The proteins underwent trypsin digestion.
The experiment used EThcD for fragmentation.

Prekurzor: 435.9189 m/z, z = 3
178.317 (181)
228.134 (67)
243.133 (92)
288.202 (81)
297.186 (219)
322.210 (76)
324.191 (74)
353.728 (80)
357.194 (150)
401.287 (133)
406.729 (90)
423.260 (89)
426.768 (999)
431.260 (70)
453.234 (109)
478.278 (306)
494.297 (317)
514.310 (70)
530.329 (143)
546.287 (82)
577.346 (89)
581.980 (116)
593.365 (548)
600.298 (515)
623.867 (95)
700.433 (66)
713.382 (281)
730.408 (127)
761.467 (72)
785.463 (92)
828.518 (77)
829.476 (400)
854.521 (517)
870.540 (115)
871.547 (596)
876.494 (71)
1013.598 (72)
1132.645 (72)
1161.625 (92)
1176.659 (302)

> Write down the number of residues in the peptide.
12 residues in total.

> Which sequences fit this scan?
KAVDDAIVALYK - 99%

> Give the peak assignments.
423.26 [y3] | 494.30 [y4] | 593.37 [y5] | 297.19 [y5++] | 353.73 [y6++] | 478.28 [z4] | 577.35 [z5] | 761.47 [z7] | 876.49 [z8] | 1161.63 [z11] | 600.30 [b6] | 713.38 [b7] | 357.19 [b7++] | 406.73 [b8++] | 431.26 [c4] | 546.29 [c5] | 730.41 [c7] | 829.48 [c8] | 1013.60 [c10] | 1176.66 [c11]

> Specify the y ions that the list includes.
y3, y4, y5 and y6.

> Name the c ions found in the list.
c4, c5, c7, c8, c10 and c11.

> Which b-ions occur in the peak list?
b6, b7 and b8.